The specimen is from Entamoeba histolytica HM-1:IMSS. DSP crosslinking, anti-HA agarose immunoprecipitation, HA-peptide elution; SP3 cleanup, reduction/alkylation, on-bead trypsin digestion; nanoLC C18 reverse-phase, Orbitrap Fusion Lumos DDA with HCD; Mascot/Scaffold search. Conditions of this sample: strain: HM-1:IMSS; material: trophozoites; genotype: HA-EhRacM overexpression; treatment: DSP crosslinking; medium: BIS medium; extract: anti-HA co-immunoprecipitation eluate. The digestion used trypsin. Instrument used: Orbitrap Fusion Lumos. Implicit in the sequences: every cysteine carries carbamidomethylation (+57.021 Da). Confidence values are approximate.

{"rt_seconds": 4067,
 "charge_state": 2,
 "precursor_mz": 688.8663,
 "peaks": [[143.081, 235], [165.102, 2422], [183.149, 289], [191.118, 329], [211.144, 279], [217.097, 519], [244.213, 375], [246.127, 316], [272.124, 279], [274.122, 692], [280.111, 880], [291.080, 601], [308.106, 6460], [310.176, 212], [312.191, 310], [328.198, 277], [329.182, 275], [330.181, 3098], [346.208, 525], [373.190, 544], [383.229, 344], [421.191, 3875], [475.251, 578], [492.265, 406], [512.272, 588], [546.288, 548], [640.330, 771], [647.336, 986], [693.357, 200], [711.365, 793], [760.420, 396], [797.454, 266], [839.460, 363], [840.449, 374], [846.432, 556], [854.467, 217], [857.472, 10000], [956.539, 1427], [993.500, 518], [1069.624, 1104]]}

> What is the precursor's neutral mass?
With 1.00728 as the proton mass, (m/z − 1.00728) × 2 = 1375.718 Da.

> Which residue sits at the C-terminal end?
K = lysine.

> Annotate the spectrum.
346.21 (y3+), 475.25 (y4+), 546.29 (y5+), 647.34 (y6+), 760.42 (y7+), 857.47 (y8+), 956.54 (y9+), 1069.62 (y10+), 308.11 (b2+), 421.19 (b3+), 328.20 (y3-H2O+), 329.18 (y3-NH3+), 839.46 (y8-H2O+), 840.45 (y8-NH3+), 280.11 (a2+), 183.15 (int. PL-CO), 211.14 (int. PL), 246.13 (int. CL-CO), 274.12 (int. CL), 312.19 (int. PLT), 373.19 (int. CLV), 383.23 (int. PLTA), 512.27 (int. PLTAE), 640.33 (int. PLTAEQ)

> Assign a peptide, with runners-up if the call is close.
1) FCLVPLTAEQAK | high